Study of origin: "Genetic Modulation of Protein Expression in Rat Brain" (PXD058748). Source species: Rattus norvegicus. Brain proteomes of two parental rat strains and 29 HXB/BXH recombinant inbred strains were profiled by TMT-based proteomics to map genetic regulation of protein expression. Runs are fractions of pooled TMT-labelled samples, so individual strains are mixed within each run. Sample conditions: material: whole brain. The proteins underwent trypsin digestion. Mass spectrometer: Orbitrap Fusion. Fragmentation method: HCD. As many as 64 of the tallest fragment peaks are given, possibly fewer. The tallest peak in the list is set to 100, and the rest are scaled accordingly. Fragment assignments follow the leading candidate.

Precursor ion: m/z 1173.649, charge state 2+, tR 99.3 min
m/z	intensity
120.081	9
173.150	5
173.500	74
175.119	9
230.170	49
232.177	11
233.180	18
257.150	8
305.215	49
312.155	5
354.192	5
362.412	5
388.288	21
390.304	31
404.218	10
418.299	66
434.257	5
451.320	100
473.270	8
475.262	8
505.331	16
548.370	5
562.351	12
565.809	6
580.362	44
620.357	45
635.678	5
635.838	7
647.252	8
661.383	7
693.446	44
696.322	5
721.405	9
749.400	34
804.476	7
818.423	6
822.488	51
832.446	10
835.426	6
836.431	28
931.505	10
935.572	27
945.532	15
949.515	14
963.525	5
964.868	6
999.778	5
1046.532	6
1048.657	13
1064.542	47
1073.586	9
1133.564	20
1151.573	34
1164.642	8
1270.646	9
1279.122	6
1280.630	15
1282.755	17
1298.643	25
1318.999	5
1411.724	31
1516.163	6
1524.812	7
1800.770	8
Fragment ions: [(451.32, "y1"), (580.36, "y2"), (693.45, "y3"), (822.49, "y4"), (935.57, "y5"), (1048.66, "y6"), (1282.76, "y8"), (418.30, "b1"), (505.33, "b2"), (620.36, "b3"), (749.40, "b4"), (836.43, "b5"), (949.52, "b6"), (1064.54, "b7"), (1151.57, "b8"), (1298.64, "b9"), (1411.72, "b10"), (1524.81, "b11"), (562.35, "y2-H2O"), (804.48, "y4-H2O"), (818.42, "b5-H2O"), (931.51, "b6-H2O"), (1046.53, "b7-H2O"), (1133.56, "b8-H2O"), (1280.63, "b9-H2O"), (390.30, "a1"), (721.41, "a4"), (1270.65, "a9"), (1164.64, "prec-H2O 2+"), (120.08, "imm F"), (305.22, "tag ion")]
ID: [+304.2071]-LSDESLDSFLIELEK[+304.2071]
Chance of being right: 99%
Also possible: n/a
PTMs: a TMTpro tag on the N-terminus and a TMTpro tag on K15 | Molecular formula: C93[13C]14H174N18[15N]4O35 | Monoisotopic mass: 2345.2863 Da | Matched intensity: 70% | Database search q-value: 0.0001 | Source protein: Fam91a1 protein (Fam91a1, B2RYP3) | Protein positions: 412-426 | Species: Rattus norvegicus | Neutral mass: 2345.283 Da